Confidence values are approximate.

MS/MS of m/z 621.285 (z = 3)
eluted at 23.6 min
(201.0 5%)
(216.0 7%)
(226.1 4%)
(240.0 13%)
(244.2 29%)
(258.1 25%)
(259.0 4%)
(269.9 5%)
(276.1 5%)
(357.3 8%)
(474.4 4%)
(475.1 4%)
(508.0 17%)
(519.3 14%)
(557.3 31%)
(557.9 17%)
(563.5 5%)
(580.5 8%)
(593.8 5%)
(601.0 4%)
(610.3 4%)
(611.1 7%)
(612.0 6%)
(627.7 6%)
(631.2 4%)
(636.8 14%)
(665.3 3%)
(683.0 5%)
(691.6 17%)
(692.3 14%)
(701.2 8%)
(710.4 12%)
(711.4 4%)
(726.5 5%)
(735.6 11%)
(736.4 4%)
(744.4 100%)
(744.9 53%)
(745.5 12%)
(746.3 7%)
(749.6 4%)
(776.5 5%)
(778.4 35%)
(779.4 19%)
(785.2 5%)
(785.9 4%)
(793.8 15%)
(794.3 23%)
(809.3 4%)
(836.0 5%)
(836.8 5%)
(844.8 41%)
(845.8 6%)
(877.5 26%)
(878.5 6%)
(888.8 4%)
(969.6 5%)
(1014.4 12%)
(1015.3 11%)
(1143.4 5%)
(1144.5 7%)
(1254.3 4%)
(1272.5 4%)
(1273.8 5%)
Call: SSTVSQEEHVSGDTSSPK, 0.99
Mods: none
Elemental formula: C74H120N22O34
Theoretical neutral mass: 1860.8337 Da
Intensity explained: 56%
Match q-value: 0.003
Observed mass: 1860.833 Da
Peptide ends: one end was not made by the enzyme
Order not fixed by the main ion series: S11-D13, T14-S16, P17-K18
Annotation: y2 (244.2) | b3-H2O (258.1) | b3 (276.1) | b4-H2O (357.3) | y10^2+ (508.0) | y5 (519.3) | y16-H2O^3+ (557.3) | y12^2+ (636.8) | y13^2+ (701.2) | y14-H2O^2+ (735.6) | y14^2+ (744.4) | y8 (778.4) | y8 isotope (779.4) | y15^2+ (794.3) | y16^2+ (844.8) | y9 (877.5) | y9 isotope (878.5) | y10 (1014.4) | y12 (1272.5)

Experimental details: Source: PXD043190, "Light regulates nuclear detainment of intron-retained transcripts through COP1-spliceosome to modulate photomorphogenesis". The sample originates from Arabidopsis thaliana. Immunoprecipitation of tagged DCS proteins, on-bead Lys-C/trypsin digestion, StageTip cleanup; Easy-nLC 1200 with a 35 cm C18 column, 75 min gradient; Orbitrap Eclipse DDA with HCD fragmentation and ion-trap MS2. Experimental condition: genotype: DCS5 overexpression (YFP tag); treatment: immunoprecipitation bait DCS5 (YFP tag). Cleavage enzyme: trypsin. These are HCD spectra. Fragment masses are of low resolution, good to about 0.5 m/z.